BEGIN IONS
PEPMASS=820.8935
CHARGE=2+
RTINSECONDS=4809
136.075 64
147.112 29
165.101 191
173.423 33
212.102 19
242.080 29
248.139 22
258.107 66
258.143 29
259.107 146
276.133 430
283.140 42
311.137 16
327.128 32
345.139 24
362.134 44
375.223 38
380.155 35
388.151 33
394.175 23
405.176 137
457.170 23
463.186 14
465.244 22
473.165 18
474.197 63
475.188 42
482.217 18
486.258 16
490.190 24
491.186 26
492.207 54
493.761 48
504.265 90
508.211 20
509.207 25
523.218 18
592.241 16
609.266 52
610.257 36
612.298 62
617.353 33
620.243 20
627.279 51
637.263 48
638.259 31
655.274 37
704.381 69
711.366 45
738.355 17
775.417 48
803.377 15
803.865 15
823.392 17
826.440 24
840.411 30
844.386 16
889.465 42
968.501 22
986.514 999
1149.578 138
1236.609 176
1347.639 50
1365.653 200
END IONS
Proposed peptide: FQESYPNASIEVEK (confident)
Mods: none
Calculated mass: 1639.7730 Da
Error: -0.3 ppm
Bond coverage: 11 of 13
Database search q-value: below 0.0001
Protein: ABC transporter substrate-binding protein (WMQ36_22655, A0ABV1DCP5)
Protein's organism: Enterocloster hominis
Precursor neutral mass: 1639.772 Da
Residues the ladder does not order: F1-Q2, V12-E13
Peak annotations: y1 +K = 147.112, y3 +VE = 375.223, y4 +E = 504.265, y5 +I = 617.353, y6 +S = 704.381, y7 +A = 775.417, y8 +N = 889.465, y9 +P = 986.514, y9++ = 493.761, y10 +Y = 1149.578, y11 +S = 1236.609, b2 +FQ = 276.133, b3 +E = 405.176, b4 +S = 492.207, b5 +Y = 655.274, y2-H2O = 258.143, y4-H2O = 486.258, y9-H2O = 968.501, y13-H2O++ = 738.355, b2-NH3 = 259.107, b3-NH3 = 388.151, b4-H2O = 474.197, b5-H2O = 637.263, a2 = 248.139, a5 = 627.279, internal PN = 212.102, internal QE = 258.107, internal PNA = 283.140, internal QES-H2O = 327.128, internal QES = 345.139, internal PNASIE = 612.298, imm Y = 136.075

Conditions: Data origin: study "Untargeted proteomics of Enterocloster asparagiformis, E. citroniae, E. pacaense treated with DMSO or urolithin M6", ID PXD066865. Recorded for this sample: material: cell lysate; treatment: vehicle (DMSO); time: 4 h. Proteolysis was carried out with trypsin. Instrument used: Orbitrap Fusion.